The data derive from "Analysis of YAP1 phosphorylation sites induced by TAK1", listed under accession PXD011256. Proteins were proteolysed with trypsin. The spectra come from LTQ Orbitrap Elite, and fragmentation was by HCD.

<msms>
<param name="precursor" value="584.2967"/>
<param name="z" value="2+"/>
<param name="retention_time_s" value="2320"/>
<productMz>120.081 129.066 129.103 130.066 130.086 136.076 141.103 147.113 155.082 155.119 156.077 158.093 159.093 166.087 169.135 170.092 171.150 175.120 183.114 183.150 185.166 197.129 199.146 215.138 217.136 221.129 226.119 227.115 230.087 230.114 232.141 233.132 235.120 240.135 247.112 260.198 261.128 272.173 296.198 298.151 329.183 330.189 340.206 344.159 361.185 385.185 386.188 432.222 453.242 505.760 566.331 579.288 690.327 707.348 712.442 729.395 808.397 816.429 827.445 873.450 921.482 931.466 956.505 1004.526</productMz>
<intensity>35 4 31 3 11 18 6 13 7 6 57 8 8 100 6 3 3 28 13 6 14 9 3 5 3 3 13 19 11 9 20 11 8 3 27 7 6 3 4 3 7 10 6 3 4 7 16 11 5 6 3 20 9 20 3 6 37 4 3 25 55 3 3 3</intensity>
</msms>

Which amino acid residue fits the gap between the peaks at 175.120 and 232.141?
The gap equals 57.021 and corresponds to glycine (G), which has a residue mass of 57.021.

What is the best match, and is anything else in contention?
VM(+15.99)LTQFAEGR - firm

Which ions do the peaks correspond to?
mz,ion
120.08,imm(F)
158.09,y1-NH3
175.12,y1
183.11,b2-CH4SO
232.14,y2
247.11,b2
296.20,b3-CH4SO
344.16,y3-NH3
361.19,y3
432.22,y4
579.29,y5
690.33,y6-NH3
707.35,y6
808.40,y7
921.48,y8
1004.53,y9-CH4SO

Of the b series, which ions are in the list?
b2.

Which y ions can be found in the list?
y1, y2, y3, y4, y5, y6, y7 and y8.

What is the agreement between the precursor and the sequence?
theoretical_mz=584.2950; error=+3.0 ppm.